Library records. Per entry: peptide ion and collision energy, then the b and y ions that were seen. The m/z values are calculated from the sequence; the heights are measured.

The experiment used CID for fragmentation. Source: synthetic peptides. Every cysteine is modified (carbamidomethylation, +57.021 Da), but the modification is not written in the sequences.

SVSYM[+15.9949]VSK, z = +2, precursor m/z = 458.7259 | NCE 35
Peak: 147.113 / 3 [y1]
Peak: 187.108 / 23 [b2]
Peak: 234.145 / 2 [y2]
Peak: 274.140 / 3 [b3]
Peak: 322.160 / 1 [y5^2]
Peak: 333.213 / 1 [y3]
Peak: 365.676 / 4 [y6^2]
Peak: 415.210 / 1 [y7^2]
Peak: 437.203 / 2 [b4]
Peak: 480.249 / 2 [y4]
Peak: 584.238 / 1 [b5]
Peak: 643.312 / 5 [y5]
Peak: 683.307 / 2 [b6]
Peak: 730.344 / 100 [y6]
Peak: 770.339 / 4 [b7]
Peak: 829.412 / 1 [y7]

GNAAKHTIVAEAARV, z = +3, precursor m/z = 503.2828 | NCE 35
Peak: 172.072 / 6 [b2]
Peak: 173.116 / 1 [y3^2]
Peak: 208.634 / 1 [y4^2]
Peak: 243.109 / 6 [b3]
Peak: 273.156 / 1 [y5^2]
Peak: 274.187 / 3 [y2]
Peak: 290.154 / 1 [b6^2]
Peak: 308.674 / 5 [y6^2]
Peak: 314.146 / 5 [b4]
Peak: 340.677 / 15 [b7^2]
Peak: 345.224 / 17 [y3]
Peak: 358.208 / 9 [y7^2]
Peak: 397.219 / 51 [b8^2]
Peak: 416.262 / 42 [y4]
Peak: 442.241 / 2 [b5]
Peak: 446.754 / 62 [b9^2]
Peak: 465.274 / 9 [y9^2]
Peak: 482.272 / 57 [b10^2]
Peak: 533.804 / 4 [y10^2]
Peak: 545.304 / 58 [y5]
Peak: 546.793 / 36 [b11^2]
Peak: 579.300 / 8 [b6]
Peak: 582.312 / 18 [b12^2]
Peak: 597.851 / 3 [y11^2]
Peak: 616.341 / 100 [y6]
Peak: 633.370 / 11 [y12^2]
Peak: 668.888 / 9 [y13^2]
Peak: 680.347 / 9 [b7]
Peak: 695.881 / 3 [b14^2]
Peak: 715.410 / 98 [y7]
Peak: 793.432 / 11 [b8]
Peak: 828.494 / 3 [y8]
Peak: 892.500 / 3 [b9]
Peak: 929.541 / 1 [y9]
Peak: 963.537 / 1 [b10]
Peak: 1066.600 / 1 [y10]

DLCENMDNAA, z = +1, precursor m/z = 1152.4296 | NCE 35
Peak: 389.149 / 1 [b3]
Peak: 390.162 / 1 [y4]
Peak: 518.192 / 1 [b4]
Peak: 521.202 / 1 [y5]
Peak: 632.234 / 2 [b5]
Peak: 635.245 / 3 [y6]
Peak: 763.275 / 11 [b6]
Peak: 764.288 / 4 [y7]
Peak: 878.302 / 7 [b7]
Peak: 924.319 / 7 [y8]
Peak: 992.345 / 10 [b8]
Peak: 1037.403 / 11 [y9]
Peak: 1063.382 / 100 [b9]

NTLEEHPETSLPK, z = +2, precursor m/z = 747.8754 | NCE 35
Peak: 216.098 / 3 [b2]
Peak: 244.166 / 18 [y2]
Peak: 329.182 / 5 [b3]
Peak: 357.250 / 4 [y3]
Peak: 386.216 / 1 [y7^2]
Peak: 411.193 / 1 [b7^2]
Peak: 444.282 / 6 [y4]
Peak: 454.745 / 3 [y8^2]
Peak: 458.225 / 7 [b4]
Peak: 519.267 / 2 [y9^2]
Peak: 526.238 / 1 [b9^2]
Peak: 545.329 / 11 [y5]
Peak: 583.788 / 9 [y10^2]
Peak: 587.267 / 11 [b5]
Peak: 626.296 / 1 [b11^2]
Peak: 640.330 / 40 [y11^2]
Peak: 674.372 / 6 [y6]
Peak: 674.823 / 6 [b12^2]
Peak: 690.854 / 14 [y12^2]
Peak: 724.326 / 59 [b6]
Peak: 771.425 / 100 [y7]
Peak: 821.379 / 2 [b7]
Peak: 908.484 / 60 [y8]
Peak: 950.421 / 11 [b8]
Peak: 1037.526 / 42 [y9]
Peak: 1051.469 / 4 [b9]
Peak: 1138.501 / 6 [b10]
Peak: 1166.569 / 39 [y10]
Peak: 1251.585 / 50 [b11]
Peak: 1279.653 / 11 [y11]
Peak: 1348.638 / 5 [b12]

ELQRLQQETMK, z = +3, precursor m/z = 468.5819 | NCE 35
Peak: 147.113 / 3 [y1]
Peak: 190.104 / 1 [y3^2]
Peak: 243.134 / 1 [b2]
Peak: 264.150 / 1 [b4^2]
Peak: 278.153 / 2 [y2]
Peak: 318.655 / 8 [y5^2]
Peak: 320.692 / 2 [b5^2]
Peak: 371.193 / 1 [b3]
Peak: 379.201 / 6 [y3]
Peak: 382.684 / 6 [y6^2]
Peak: 439.226 / 18 [y7^2]
Peak: 448.751 / 2 [b7^2]
Peak: 508.244 / 21 [y4]
Peak: 513.272 / 1 [b8^2]
Peak: 517.277 / 100 [y8^2]
Peak: 527.294 / 1 [b4]
Peak: 563.796 / 2 [b9^2]
Peak: 581.306 / 18 [y9^2]
Peak: 636.302 / 65 [y5]
Peak: 640.378 / 1 [b5]
Peak: 764.361 / 16 [y6]
Peak: 768.436 / 1 [b6]
Peak: 877.445 / 3 [y7]

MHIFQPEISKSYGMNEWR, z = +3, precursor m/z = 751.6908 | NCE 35
Peak: 265.133 / 1 [b4^2]
Peak: 269.107 / 22 [b2]
Peak: 302.646 / 2 [y4^2]
Peak: 329.163 / 1 [b5^2]
Peak: 361.198 / 7 [y2]
Peak: 368.166 / 2 [y5^2]
Peak: 382.191 / 15 [b3]
Peak: 396.677 / 1 [y6^2]
Peak: 442.210 / 2 [b7^2]
Peak: 478.208 / 3 [y7^2]
Peak: 490.241 / 4 [y3]
Peak: 521.724 / 2 [y8^2]
Peak: 529.259 / 5 [b4]
Peak: 542.268 / 3 [b9^2]
Peak: 604.284 / 3 [y4]
Peak: 606.316 / 6 [b10^2]
Peak: 629.288 / 8 [y10^2]
Peak: 649.832 / 4 [b11^2]
Peak: 657.318 / 11 [b5]
Peak: 685.830 / 8 [y11^2]
Peak: 731.363 / 6 [b12^2]
Peak: 735.324 / 14 [y5]
Peak: 759.874 / 1 [b13^2]
Peak: 792.346 / 8 [y6]
Peak: 798.877 / 28 [y13^2]
Peak: 825.394 / 1 [b14^2]
Peak: 862.907 / 4 [y14^2]
Peak: 882.416 / 2 [b15^2]
Peak: 883.413 / 4 [b7]
Peak: 936.441 / 64 [y15^2]
Peak: 946.937 / 5 [b16^2]
Peak: 955.409 / 8 [y7]
Peak: 992.983 / 100 [y16^2]
Peak: 996.497 / 6 [b8]
Peak: 1039.977 / 1 [b17^2]
Peak: 1042.441 / 11 [y8]
Peak: 1061.512 / 9 [y17^2]
Peak: 1083.529 / 3 [b9]
Peak: 1170.536 / 2 [y9]
Peak: 1211.624 / 1 [b10]
Peak: 1257.568 / 2 [y10]
Peak: 1298.656 / 1 [b11]
Peak: 1370.652 / 1 [y11]
Peak: 1461.719 / 1 [b12]
Peak: 1596.748 / 2 [y13]
Peak: 1724.806 / 1 [y14]

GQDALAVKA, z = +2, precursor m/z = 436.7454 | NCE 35
Peak: 186.087 / 23 [b2]
Peak: 218.150 / 83 [y2]
Peak: 251.173 / 1 [y5^2]
Peak: 286.692 / 1 [y6^2]
Peak: 301.114 / 8 [b3]
Peak: 317.218 / 13 [y3]
Peak: 344.205 / 2 [y7^2]
Peak: 372.151 / 11 [b4]
Peak: 388.255 / 21 [y4]
Peak: 392.222 / 15 [b8^2]
Peak: 408.235 / 2 [y8^2]
Peak: 485.235 / 46 [b5]
Peak: 501.340 / 16 [y5]
Peak: 556.273 / 11 [b6]
Peak: 572.377 / 15 [y6]
Peak: 655.341 / 100 [b7]
Peak: 687.404 / 61 [y7]
Peak: 783.436 / 7 [b8]
Peak: 815.462 / 1 [y8]

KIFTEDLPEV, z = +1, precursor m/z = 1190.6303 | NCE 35
Peak: 344.182 / 1 [y3]
Peak: 389.255 / 1 [b3]
Peak: 457.266 / 1 [y4]
Peak: 490.302 / 1 [b4]
Peak: 572.293 / 1 [y5]
Peak: 619.345 / 8 [b5]
Peak: 701.335 / 3 [y6]
Peak: 734.372 / 22 [b6]
Peak: 802.383 / 3 [y7]
Peak: 847.456 / 100 [b7]
Peak: 944.509 / 4 [b8]
Peak: 949.451 / 1 [y8]
Peak: 1062.535 / 1 [y9]
Peak: 1073.551 / 16 [b9]

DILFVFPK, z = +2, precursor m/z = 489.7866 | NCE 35
Peak: 147.113 / 17 [y1]
Peak: 229.118 / 12 [b2]
Peak: 244.166 / 19 [y2]
Peak: 319.189 / 4 [y5^2]
Peak: 342.202 / 7 [b3]
Peak: 391.234 / 13 [y3]
Peak: 432.273 / 100 [y7^2]
Peak: 489.271 / 1 [b4]
Peak: 588.339 / 23 [b5]
Peak: 637.371 / 9 [y5]
Peak: 735.408 / 53 [b6]
Peak: 750.455 / 14 [y6]
Peak: 832.460 / 23 [b7]
Peak: 863.539 / 2 [y7]

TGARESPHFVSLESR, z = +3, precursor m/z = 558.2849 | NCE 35
Peak: 159.076 / 1 [b2]
Peak: 175.119 / 5 [y1]
Peak: 196.100 / 1 [y3^2]
Peak: 230.114 / 1 [b3]
Peak: 258.132 / 3 [b5^2]
Peak: 262.151 / 33 [y2]
Peak: 296.158 / 2 [y5^2]
Peak: 350.175 / 6 [b7^2]
Peak: 386.215 / 5 [b4]
Peak: 391.194 / 8 [y3]
Peak: 418.704 / 100 [b8^2]
Peak: 487.756 / 12 [y8^2]
Peak: 492.238 / 64 [b9^2]
Peak: 504.278 / 29 [y4]
Peak: 515.257 / 20 [b5]
Peak: 536.283 / 29 [y9^2]
Peak: 541.773 / 55 [b10^2]
Peak: 579.799 / 5 [y10^2]
Peak: 585.289 / 11 [b11^2]
Peak: 591.310 / 71 [y5]
Peak: 602.289 / 12 [b6]
Peak: 641.831 / 10 [b12^2]
Peak: 644.320 / 17 [y11^2]
Peak: 690.378 / 76 [y6]
Peak: 699.342 / 13 [b7]
Peak: 706.352 / 78 [b13^2]
Peak: 722.371 / 8 [y12^2]
Peak: 749.868 / 10 [b14^2]
Peak: 757.889 / 5 [y13^2]
Peak: 786.400 / 7 [y14^2]
Peak: 836.401 / 18 [b8]
Peak: 837.446 / 60 [y7]
Peak: 974.505 / 2 [y8]
Peak: 983.469 / 1 [b9]
Peak: 1071.558 / 1 [y9]
Peak: 1082.538 / 1 [b10]
Peak: 1282.654 / 1 [b12]

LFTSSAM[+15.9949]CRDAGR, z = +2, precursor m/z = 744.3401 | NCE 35
Peak: 261.160 / 6 [b2]
Peak: 303.178 / 100 [y3]
Peak: 418.204 / 9 [y4]
Peak: 441.189 / 2 [y7^2]
Peak: 449.239 / 5 [b4]
Peak: 520.224 / 8 [y9^2]
Peak: 535.742 / 3 [b9^2]
Peak: 536.271 / 4 [b5]
Peak: 563.740 / 9 [y10^2]
Peak: 574.306 / 11 [y5]
Peak: 593.255 / 4 [b10^2]
Peak: 607.309 / 9 [b6]
Peak: 657.284 / 7 [b12^2]
Peak: 1070.476 / 7 [b9]
Peak: 1185.503 / 88 [b10]
Peak: 1227.521 / 2 [y11]
Peak: 1256.540 / 5 [b11]
Peak: 1313.561 / 1 [b12]

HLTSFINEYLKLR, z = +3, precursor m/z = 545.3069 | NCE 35
Peak: 175.119 / 2 [y1]
Peak: 208.653 / 1 [y3^2]
Peak: 220.119 / 1 [b4^2]
Peak: 251.150 / 15 [b2]
Peak: 265.195 / 1 [y4^2]
Peak: 288.203 / 5 [y2]
Peak: 346.726 / 6 [y5^2]
Peak: 350.195 / 1 [b6^2]
Peak: 352.198 / 1 [b3]
Peak: 407.216 / 2 [b7^2]
Peak: 411.248 / 2 [y6^2]
Peak: 416.298 / 9 [y3]
Peak: 439.230 / 1 [b4]
Peak: 468.269 / 8 [y7^2]
Peak: 471.738 / 3 [b8^2]
Peak: 524.811 / 3 [y8^2]
Peak: 529.382 / 13 [y4]
Peak: 553.269 / 1 [b9^2]
Peak: 586.298 / 10 [b5]
Peak: 598.345 / 3 [y9^2]
Peak: 641.861 / 10 [y10^2]
Peak: 673.859 / 1 [b11^2]
Peak: 692.385 / 100 [y11^2]
Peak: 692.445 / 100 [y5]
Peak: 699.382 / 9 [b6]
Peak: 730.401 / 2 [b12^2]
Peak: 748.927 / 30 [y12^2]
Peak: 813.425 / 5 [b7]
Peak: 821.488 / 6 [y6]
Peak: 935.531 / 8 [y7]
Peak: 942.468 / 6 [b8]
Peak: 1048.615 / 1 [y8]
Peak: 1105.531 / 2 [b9]
Peak: 1195.683 / 1 [y9]
Peak: 1218.615 / 1 [b10]
Peak: 1282.715 / 1 [y10]
Peak: 1346.710 / 1 [b11]

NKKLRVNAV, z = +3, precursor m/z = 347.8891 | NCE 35
Peak: 118.086 / 5 [y1]
Peak: 186.124 / 1 [b3^2]
Peak: 189.123 / 2 [y2]
Peak: 243.145 / 1 [b2]
Peak: 279.672 / 1 [y5^2]
Peak: 303.166 / 6 [y3]
Peak: 336.214 / 15 [y6^2]
Peak: 370.250 / 1 [b6^2]
Peak: 371.240 / 1 [b3]
Peak: 400.261 / 2 [y7^2]
Peak: 402.235 / 1 [y4]
Peak: 427.272 / 9 [b7^2]
Peak: 462.791 / 100 [b8^2]
Peak: 484.324 / 1 [b4]
Peak: 558.336 / 1 [y5]
Peak: 640.425 / 1 [b5]
Peak: 671.420 / 1 [y6]
Peak: 799.515 / 1 [y7]